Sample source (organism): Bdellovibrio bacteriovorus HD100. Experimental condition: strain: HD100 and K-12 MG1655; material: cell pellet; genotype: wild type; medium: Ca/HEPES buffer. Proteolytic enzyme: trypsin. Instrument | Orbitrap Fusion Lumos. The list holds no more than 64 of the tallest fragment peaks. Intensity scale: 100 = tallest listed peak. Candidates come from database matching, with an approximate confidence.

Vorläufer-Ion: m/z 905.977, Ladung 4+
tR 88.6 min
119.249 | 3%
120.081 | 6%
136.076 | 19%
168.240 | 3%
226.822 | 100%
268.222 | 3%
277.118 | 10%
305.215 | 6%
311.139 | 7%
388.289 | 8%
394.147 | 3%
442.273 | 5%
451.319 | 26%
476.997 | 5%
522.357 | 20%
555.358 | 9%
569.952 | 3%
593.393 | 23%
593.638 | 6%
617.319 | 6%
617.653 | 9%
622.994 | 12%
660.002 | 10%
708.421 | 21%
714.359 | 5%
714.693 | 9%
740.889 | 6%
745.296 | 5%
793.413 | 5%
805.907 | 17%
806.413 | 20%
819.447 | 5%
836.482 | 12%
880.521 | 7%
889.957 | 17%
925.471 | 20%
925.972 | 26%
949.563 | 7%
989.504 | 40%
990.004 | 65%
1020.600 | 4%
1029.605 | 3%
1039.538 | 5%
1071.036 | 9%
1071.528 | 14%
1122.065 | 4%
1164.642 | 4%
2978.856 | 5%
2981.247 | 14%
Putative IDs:
  (tmtpro)-HLPLDFHPM(ox)AMPAAQYFEAIALQDAAK(tmtpro), probability 0.50
  (tmtpro)-HLPLDFHPMAM(ox)PAAQYFEAIALQDAAK(tmtpro), probability 0.50
Too few site-determining ions to place the modification firmly.
Protein match: Disulfide interchange protein (Bd0789, Q6MPQ8) | Observed mass: 3619.879 Da
What each peak is, taking the likeliest candidate: 120.08 Imm-F | 136.08 Imm-Y | 277.12 internal FE | 305.22 tag ion | 311.14 internal YF | 442.27 b1 | 451.32 y1 | 522.36 y2 | 555.36 b2 | 593.39 y3 | 593.64 b13+++ | 617.32 b14+++ | 617.65 b14+++ isotope | 660.00 b15+++ | 708.42 y4 | 714.36 b16+++ | 714.69 b16+++ isotope | 805.91 b11++ | 806.41 b11++ isotope | 819.45 y5-NH3 | 836.48 y5 | 880.52 b5 | 889.96 b13++ | 925.47 b14++ | 925.97 b14++ isotope | 949.56 y6 | 989.50 b15++ | 990.00 b15++ isotope | 1020.60 y7 | 1071.04 b16++ | 1164.64 b7